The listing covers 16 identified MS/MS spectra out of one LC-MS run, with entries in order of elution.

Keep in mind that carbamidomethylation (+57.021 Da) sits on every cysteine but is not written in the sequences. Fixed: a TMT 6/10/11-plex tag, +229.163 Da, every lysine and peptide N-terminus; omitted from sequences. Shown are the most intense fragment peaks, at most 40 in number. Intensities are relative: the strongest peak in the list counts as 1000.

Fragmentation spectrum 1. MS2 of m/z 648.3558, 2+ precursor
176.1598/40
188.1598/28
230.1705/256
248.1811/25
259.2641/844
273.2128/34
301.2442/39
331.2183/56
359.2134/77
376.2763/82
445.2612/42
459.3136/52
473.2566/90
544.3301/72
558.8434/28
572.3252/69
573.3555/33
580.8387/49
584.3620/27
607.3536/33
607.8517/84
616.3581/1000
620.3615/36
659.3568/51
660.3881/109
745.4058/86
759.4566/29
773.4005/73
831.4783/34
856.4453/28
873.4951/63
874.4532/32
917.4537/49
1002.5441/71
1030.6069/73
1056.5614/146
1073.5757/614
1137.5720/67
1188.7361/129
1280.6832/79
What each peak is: 376.2763 (y(1)), 359.2134 (b(1)), 473.2566 (b(2)), 572.3252 (b(3)), 659.3568 (b(4)), 773.4005 (b(5)), 459.3136 (y(2)-CH4SO), 573.3555 (y(3)-CH4SO), 660.3881 (y(4)-CH4SO), 759.4566 (y(5)-CH4SO), 873.4951 (y(6)-CH4SO), 331.2183 (a(1)), 445.2612 (a(2)), 544.3301 (a(3)), 745.4058 (a(5)), 616.3581 (precursor-CH4SO++), 230.1705 (tag ion)
Candidate peptides:
  ENVSNM[Oxidation]K (prob. 0.90)
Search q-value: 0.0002

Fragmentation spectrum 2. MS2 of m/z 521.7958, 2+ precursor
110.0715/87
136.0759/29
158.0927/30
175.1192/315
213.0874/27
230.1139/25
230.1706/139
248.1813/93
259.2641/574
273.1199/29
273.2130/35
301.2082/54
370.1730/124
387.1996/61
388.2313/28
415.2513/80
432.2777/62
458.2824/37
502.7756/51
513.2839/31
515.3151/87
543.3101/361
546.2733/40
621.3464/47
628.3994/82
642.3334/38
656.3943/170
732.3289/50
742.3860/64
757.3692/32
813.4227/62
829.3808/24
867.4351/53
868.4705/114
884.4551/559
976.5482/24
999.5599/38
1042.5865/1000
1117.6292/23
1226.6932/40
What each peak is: 175.1192 (y(1)), 387.1996 (y(3)), 742.3860 (y(6)), 301.2082 (b(1)), 415.2513 (b(2)), 543.3101 (b(3)), 656.3943 (b(4)), 868.4705 (b(6)), 158.0927 (y(1)-NH3), 273.1199 (y(2)-NH3), 370.1730 (y(3)-NH3), 273.2130 (a(1)), 515.3151 (a(3)), 628.3994 (a(4)), 513.2839 (precursor-NH3++), 1042.5865 (precursor), 230.1706 (tag ion)
Candidate peptides:
  ANQLPDR (prob. 0.99)
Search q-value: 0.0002

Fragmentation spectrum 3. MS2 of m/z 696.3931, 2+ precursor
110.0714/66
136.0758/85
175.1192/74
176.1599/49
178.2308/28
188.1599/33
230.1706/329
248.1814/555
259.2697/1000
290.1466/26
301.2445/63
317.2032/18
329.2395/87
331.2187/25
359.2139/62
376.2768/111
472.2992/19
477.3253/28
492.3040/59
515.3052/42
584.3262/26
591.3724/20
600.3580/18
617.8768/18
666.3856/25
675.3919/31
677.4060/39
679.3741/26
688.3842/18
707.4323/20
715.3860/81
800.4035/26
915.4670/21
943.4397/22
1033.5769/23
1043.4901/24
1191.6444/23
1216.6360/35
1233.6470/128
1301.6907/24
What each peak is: 376.2768 (y(1)), 477.3253 (y(2)), 677.4060 (y(4)), 1033.5769 (y(7)), 359.2139 (b(1)), 472.2992 (b(2)), 600.3580 (b(3)), 715.3860 (b(4)), 915.4670 (b(6)), 331.2187 (a(1)), 230.1706 (tag ion)
Candidate peptides:
  ELQDAETK (prob. 0.90)
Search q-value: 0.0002

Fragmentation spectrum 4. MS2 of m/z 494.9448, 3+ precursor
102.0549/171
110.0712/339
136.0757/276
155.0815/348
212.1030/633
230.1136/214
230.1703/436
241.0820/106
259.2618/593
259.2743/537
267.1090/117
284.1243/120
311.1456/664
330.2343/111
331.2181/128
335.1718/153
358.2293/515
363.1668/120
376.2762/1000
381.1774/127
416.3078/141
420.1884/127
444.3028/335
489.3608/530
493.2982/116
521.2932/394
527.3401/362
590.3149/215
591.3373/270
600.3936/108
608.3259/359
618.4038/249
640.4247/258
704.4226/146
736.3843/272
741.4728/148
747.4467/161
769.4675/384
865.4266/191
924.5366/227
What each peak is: 376.2762 (y(1)), 489.3608 (y(2)), 618.4038 (y(3)), 747.4467 (y(4)), 358.2293 (b(1)), 521.2932 (b(2)), 608.3259 (b(3)), 736.3843 (b(4)), 865.4266 (b(5)), 600.3936 (y(3)-H2O), 590.3149 (b(3)-H2O), 330.2343 (a(1)), 493.2982 (a(2)), 102.0549 (immonium E), 136.0757 (immonium Y), 230.1703 (tag ion)
Candidate peptides:
  QYSQEELK (prob. 0.99)
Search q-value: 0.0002

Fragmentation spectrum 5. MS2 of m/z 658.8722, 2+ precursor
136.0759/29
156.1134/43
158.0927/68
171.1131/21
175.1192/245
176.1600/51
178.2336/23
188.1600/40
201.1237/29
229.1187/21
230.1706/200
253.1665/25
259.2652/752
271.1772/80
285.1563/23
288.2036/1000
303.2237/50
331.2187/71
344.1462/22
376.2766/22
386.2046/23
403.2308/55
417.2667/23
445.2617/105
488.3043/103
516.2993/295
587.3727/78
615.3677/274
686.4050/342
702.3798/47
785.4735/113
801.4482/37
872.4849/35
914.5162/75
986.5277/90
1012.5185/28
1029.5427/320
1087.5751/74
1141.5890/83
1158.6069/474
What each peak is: 175.1192 (y(1)), 288.2036 (y(2)), 403.2308 (y(3)), 702.3798 (y(6)), 801.4482 (y(7)), 872.4849 (y(8)), 986.5277 (y(9)), 331.2187 (b(1)), 445.2617 (b(2)), 516.2993 (b(3)), 615.3677 (b(4)), 686.4050 (b(5)), 785.4735 (b(6)), 914.5162 (b(7)), 1029.5427 (b(8)), 158.0927 (y(1)-NH3), 271.1772 (y(2)-NH3), 386.2046 (y(3)-NH3), 1012.5185 (b(8)-NH3), 303.2237 (a(1)), 417.2667 (a(2)), 488.3043 (a(3)), 587.3727 (a(4)), 171.1131 (int AV), 201.1237 (int VE-CO), 229.1187 (int VE), 285.1563 (int NAV), 344.1462 (int VED), 230.1706 (tag ion)
Candidate peptides:
  TNAVAVEDLR (prob. 0.99)
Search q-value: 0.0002

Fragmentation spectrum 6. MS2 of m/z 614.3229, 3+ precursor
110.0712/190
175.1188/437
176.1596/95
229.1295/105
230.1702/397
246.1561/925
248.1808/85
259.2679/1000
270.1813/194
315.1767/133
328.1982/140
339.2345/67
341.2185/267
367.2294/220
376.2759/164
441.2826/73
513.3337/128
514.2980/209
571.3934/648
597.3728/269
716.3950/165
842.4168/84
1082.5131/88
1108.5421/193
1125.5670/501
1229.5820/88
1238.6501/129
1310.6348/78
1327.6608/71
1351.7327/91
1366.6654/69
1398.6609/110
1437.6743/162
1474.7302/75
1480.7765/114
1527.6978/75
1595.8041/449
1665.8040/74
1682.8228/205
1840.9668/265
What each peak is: 175.1188 (y(1)), 246.1561 (y(2)), 716.3950 (y(6)), 1327.6608 (y(11)), 1474.7302 (y(12)), 367.2294 (b(1)), 514.2980 (b(2)), 1125.5670 (b(7)), 1238.6501 (b(8)), 1351.7327 (b(9)), 1480.7765 (b(10)), 1595.8041 (b(11)), 229.1295 (y(2)-NH3), 1310.6348 (y(11)-NH3), 1108.5421 (b(7)-NH3), 339.2345 (a(1)), 110.0712 (immonium H), 230.1702 (tag ion)
Candidate peptides:
  HFPNREDLLEDAR (prob. 0.99)
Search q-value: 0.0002

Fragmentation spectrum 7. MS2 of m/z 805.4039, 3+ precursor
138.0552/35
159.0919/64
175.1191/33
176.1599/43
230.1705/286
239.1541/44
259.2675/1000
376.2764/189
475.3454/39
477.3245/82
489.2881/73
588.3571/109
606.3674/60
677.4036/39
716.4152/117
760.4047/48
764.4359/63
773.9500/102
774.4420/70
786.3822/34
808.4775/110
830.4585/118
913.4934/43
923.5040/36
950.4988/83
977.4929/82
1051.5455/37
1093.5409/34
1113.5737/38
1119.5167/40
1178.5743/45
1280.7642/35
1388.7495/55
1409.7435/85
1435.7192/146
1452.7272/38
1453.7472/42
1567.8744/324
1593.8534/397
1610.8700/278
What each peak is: 376.2764 (y(1)), 477.3245 (y(2)), 606.3674 (y(3)), 677.4036 (y(4)), 764.4359 (y(5)), 950.4988 (y(7)), 1051.5455 (y(8)), 489.2881 (b(3)), 588.3571 (b(4)), 716.4152 (b(5)), 830.4585 (b(6)), 977.4929 (b(7)), 913.4934 (b(7)-CH4SO), 1113.5737 (b(9)-CH4SO), 159.0919 (immonium W), 230.1705 (tag ion)
Candidate peptides:
  TASVQNM[Oxidation]AEWTGESAETK (prob. 0.99)
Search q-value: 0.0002

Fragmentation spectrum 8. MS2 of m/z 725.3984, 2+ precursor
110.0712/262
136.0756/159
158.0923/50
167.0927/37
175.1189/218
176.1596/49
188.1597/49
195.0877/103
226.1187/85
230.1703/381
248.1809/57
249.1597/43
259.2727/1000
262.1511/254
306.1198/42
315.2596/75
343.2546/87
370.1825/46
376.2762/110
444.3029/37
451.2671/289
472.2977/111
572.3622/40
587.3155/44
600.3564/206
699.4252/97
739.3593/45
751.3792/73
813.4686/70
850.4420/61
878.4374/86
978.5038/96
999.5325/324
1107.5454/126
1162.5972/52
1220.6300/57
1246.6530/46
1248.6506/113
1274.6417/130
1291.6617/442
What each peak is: 175.1189 (y(1)), 451.2671 (y(3)), 751.3792 (y(6)), 850.4420 (y(7)), 978.5038 (y(8)), 1107.5454 (y(9)), 343.2546 (b(1)), 472.2977 (b(2)), 600.3564 (b(3)), 699.4252 (b(4)), 813.4686 (b(5)), 999.5325 (b(7)), 1162.5972 (b(8)), 158.0923 (y(1)-NH3), 315.2596 (a(1)), 444.3029 (a(2)), 572.3622 (a(3)), 136.0756 (immonium Y), 230.1703 (tag ion)
Candidate peptides:
  LEQVNADYIR (prob. 0.99)
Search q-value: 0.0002

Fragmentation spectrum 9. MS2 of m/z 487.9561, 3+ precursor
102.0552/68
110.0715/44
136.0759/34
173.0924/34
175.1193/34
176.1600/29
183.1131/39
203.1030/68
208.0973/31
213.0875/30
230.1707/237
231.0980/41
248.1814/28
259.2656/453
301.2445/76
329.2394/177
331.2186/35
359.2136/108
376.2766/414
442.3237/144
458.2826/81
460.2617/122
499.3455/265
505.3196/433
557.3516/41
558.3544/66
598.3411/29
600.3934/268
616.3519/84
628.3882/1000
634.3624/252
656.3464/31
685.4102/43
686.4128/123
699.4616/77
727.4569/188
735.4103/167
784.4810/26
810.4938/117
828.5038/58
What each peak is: 376.2766 (y(1)), 505.3196 (y(2)), 634.3624 (y(3)), 735.4103 (y(4)), 329.2394 (b(1)), 442.3237 (b(2)), 499.3455 (b(3)), 628.3882 (b(4)), 727.4569 (b(5)), 828.5038 (b(6)), 616.3519 (y(3)-H2O), 810.4938 (b(6)-H2O), 301.2445 (a(1)), 600.3934 (a(4)), 699.4616 (a(5)), 203.1030 (int TE-CO), 213.0875 (int TE-H2O), 231.0980 (int TE), 102.0552 (immonium E), 230.1707 (tag ion)
Candidate peptides:
  VLGEVTEEK (prob. 0.99)
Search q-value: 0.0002

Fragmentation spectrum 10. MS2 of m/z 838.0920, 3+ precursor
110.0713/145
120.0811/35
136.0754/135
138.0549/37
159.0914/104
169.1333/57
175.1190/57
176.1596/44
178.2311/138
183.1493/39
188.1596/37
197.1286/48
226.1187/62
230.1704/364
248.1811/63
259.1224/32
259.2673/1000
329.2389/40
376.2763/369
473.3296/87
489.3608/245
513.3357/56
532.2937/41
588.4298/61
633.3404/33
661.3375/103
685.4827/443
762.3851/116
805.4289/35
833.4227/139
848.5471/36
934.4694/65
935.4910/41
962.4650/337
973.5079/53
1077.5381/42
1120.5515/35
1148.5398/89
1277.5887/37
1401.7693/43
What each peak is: 376.2763 (y(1)), 489.3608 (y(2)), 588.4298 (y(3)), 685.4827 (y(4)), 848.5471 (y(5)), 532.2937 (b(3)), 661.3375 (b(4)), 762.3851 (b(5)), 833.4227 (b(6)), 962.4650 (b(7)), 1148.5398 (b(8)), 1277.5887 (b(9)), 633.3404 (a(4)), 805.4289 (a(6)), 934.4694 (a(7)), 1120.5515 (a(8)), 169.1333 (int PV-CO), 197.1286 (int PV), 136.0754 (immonium Y), 159.0914 (immonium W), 230.1704 (tag ion)
Candidate peptides:
  TSNETAEWEDGNTYPVIK (prob. 0.99)
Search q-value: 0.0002

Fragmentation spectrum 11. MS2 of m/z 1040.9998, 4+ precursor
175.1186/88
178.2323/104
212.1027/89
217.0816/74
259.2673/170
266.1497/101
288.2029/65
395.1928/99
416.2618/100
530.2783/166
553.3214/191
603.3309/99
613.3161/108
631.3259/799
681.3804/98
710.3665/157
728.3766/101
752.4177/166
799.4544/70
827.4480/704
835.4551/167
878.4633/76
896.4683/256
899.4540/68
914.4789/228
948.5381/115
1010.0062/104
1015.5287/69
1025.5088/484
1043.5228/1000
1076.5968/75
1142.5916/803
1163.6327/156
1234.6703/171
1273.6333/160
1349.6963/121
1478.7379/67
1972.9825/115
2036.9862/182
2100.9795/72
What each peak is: 175.1186 (y(1)), 288.2029 (y(2)), 416.2618 (y(3)), 553.3214 (y(4)), 681.3804 (y(5)), 752.4177 (y(6)), 899.4540 (y(7)), 2100.9795 (y(18)), 530.2783 (b(3)), 631.3259 (b(4)), 728.3766 (b(5)), 827.4480 (b(6)), 914.4789 (b(7)), 1043.5228 (b(8)), 1142.5916 (b(9)), 1273.6333 (b(10)), 835.4551 (y(7)-CH4SO), 948.5381 (y(8)-CH4SO), 1076.5968 (y(9)-CH4SO), 1163.6327 (y(10)-CH4SO), 1234.6703 (y(11)-CH4SO), 1349.6963 (y(12)-CH4SO), 1478.7379 (y(13)-CH4SO), 2036.9862 (y(18)-CH4SO), 613.3161 (b(4)-H2O), 710.3665 (b(5)-H2O), 896.4683 (b(7)-H2O), 1025.5088 (b(8)-H2O), 603.3309 (a(4)), 799.4544 (a(6)), 1015.5287 (a(8)), 212.1027 (int NP), 217.0816 (int SE)
Candidate peptides:
  DGQTPVSEVMSTELVSGNPNM[Oxidation]SLEDASQLM[Oxidation]AQHQIR (prob. 0.90)
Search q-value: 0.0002

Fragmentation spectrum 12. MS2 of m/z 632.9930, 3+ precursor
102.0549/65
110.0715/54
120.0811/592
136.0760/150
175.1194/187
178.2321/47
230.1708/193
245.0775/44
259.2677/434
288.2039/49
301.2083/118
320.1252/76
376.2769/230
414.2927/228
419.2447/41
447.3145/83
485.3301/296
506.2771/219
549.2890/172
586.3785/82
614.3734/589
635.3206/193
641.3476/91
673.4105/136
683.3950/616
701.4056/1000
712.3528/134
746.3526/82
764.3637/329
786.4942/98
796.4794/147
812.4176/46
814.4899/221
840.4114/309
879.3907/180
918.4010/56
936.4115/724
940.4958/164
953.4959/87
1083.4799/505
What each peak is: 175.1194 (y(1)), 288.2039 (y(2)), 419.2447 (y(3)), 506.2771 (y(4)), 635.3206 (y(5)), 764.3637 (y(6)), 879.3907 (y(7)), 936.4115 (y(8)), 1083.4799 (y(9)), 301.2083 (b(1)), 414.2927 (b(2)), 485.3301 (b(3)), 614.3734 (b(4)), 701.4056 (b(5)), 814.4899 (b(6)), 746.3526 (y(6)-H2O), 918.4010 (y(8)-H2O), 683.3950 (b(5)-H2O), 796.4794 (b(6)-H2O), 586.3785 (a(4)), 673.4105 (a(5)), 786.4942 (a(6)), 245.0775 (int DE), 320.1252 (int FGD), 102.0549 (immonium E), 120.0811 (immonium F), 230.1708 (tag ion)
Candidate peptides:
  ALAESIFGDEESMIR (prob. 0.99)
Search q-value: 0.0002

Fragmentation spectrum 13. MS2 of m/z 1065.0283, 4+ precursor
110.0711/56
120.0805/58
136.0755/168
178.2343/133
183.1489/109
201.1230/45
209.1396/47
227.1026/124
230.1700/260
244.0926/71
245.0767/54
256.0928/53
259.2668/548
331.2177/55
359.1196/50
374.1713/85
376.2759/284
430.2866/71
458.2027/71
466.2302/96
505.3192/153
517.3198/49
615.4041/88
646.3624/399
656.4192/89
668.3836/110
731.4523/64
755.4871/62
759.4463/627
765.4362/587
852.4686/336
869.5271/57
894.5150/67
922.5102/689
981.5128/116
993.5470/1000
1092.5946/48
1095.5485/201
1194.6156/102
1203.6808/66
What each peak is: 376.2759 (y(1)), 505.3192 (y(2)), 668.3836 (y(3)), 765.4362 (y(4)), 852.4686 (y(5)), 981.5128 (y(6)), 1095.5485 (y(7)), 1194.6156 (y(8)), 331.2177 (b(1)), 430.2866 (b(2)), 517.3198 (b(3)), 646.3624 (b(4)), 759.4463 (b(5)), 922.5102 (b(6)), 993.5470 (b(7)), 1203.6808 (b(9)), 731.4523 (a(5)), 894.5150 (a(6)), 201.1230 (int TV), 227.1026 (int PE), 244.0926 (int NE), 245.0767 (int ED), 359.1196 (int NED), 374.1713 (int PEF), 120.0805 (immonium F), 136.0755 (immonium Y), 230.1700 (tag ion)
Candidate peptides:
  TVSELYAPINGTVVEVNEDLDDSPEFVNESPYEK (prob. 0.90)
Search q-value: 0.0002

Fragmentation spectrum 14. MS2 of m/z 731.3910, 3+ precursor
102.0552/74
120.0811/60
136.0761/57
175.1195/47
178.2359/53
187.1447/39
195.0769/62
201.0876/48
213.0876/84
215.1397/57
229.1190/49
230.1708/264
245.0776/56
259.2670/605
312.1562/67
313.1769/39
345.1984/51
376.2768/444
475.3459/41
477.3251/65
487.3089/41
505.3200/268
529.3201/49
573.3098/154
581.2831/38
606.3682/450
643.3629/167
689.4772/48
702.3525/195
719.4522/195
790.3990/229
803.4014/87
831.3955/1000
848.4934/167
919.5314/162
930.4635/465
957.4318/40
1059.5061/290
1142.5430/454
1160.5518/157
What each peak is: 376.2768 (y(1)), 505.3200 (y(2)), 606.3682 (y(3)), 719.4522 (y(4)), 848.4934 (y(5)), 919.5314 (y(6)), 345.1984 (b(1)), 573.3098 (b(3)), 702.3525 (b(4)), 831.3955 (b(5)), 930.4635 (b(6)), 1059.5061 (b(7)), 1160.5518 (b(8)), 487.3089 (y(2)-H2O), 1142.5430 (b(8)-H2O), 803.4014 (a(5)), 187.1447 (int TL-CO), 201.0876 (int AE), 215.1397 (int TL), 229.1190 (int ID), 245.0776 (int DE), 102.0552 (immonium E), 230.1708 (tag ion)
Candidate peptides:
  DIDEEVETLAELTEK (prob. 0.99)
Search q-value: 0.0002

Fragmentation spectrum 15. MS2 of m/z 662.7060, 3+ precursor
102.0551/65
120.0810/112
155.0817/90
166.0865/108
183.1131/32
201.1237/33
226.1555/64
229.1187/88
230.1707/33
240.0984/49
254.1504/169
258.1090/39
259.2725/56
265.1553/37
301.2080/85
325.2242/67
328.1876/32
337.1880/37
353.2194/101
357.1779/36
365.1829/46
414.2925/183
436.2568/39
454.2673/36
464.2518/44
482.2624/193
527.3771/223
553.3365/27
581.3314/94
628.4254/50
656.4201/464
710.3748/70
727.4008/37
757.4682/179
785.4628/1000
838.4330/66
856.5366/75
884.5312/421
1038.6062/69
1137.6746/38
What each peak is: 166.0865 (y(1)), 265.1553 (y(2)), 301.2080 (b(1)), 414.2925 (b(2)), 527.3771 (b(3)), 656.4201 (b(4)), 785.4628 (b(5)), 884.5312 (b(6)), 1038.6062 (b(8)), 1137.6746 (b(9)), 628.4254 (a(4)), 757.4682 (a(5)), 856.5366 (a(6)), 155.0817 (int PG), 201.1237 (int EV-CO), 229.1187 (int EV), 240.0984 (int EQ-H2O), 254.1504 (int VPG), 258.1090 (int EQ), 328.1876 (int VVE), 353.2194 (int VPGV), 357.1779 (int VEQ), 482.2624 (int PGVVE), 581.3314 (int PGVVEV), 102.0551 (immonium E), 120.0810 (immonium F), 230.1707 (tag ion)
Candidate peptides:
  ALLEEVPGVVEVEQVF (prob. 0.99)
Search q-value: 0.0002

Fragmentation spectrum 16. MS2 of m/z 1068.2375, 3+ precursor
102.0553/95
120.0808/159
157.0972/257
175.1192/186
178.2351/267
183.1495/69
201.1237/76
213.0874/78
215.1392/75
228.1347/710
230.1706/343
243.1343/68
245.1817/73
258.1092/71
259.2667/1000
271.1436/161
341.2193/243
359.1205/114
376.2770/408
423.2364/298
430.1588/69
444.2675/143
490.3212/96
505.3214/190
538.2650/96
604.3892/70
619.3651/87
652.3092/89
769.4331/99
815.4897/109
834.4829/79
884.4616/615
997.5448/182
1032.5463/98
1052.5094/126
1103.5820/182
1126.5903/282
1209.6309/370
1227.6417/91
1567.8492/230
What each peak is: 376.2770 (y(1)), 505.3214 (y(2)), 604.3892 (y(3)), 834.4829 (y(5)), 444.2675 (b(2)), 769.4331 (b(5)), 884.4616 (b(6)), 997.5448 (b(7)), 1126.5903 (b(8)), 1227.6417 (b(9)), 1567.8492 (b(12)), 1032.5463 (y(7)-CH4SO), 1103.5820 (y(8)-CH4SO), 1209.6309 (b(9)-H2O), 341.2193 (int INL), 102.0553 (immonium E), 230.1706 (tag ion)
Candidate peptides:
  VDPIDDIETINLELILADM[Oxidation]ETVEK (prob. 0.90)
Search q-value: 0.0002

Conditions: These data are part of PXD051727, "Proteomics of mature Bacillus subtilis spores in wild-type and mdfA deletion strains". Species of origin: Bacillus subtilis PY79. Sample details: strain: PY79; material: mature spores; extract: high pH reversed-phase peptide fraction; fraction: 2. The peptides come from proteins digested with trypsin. Instrument of acquisition: Orbitrap Fusion.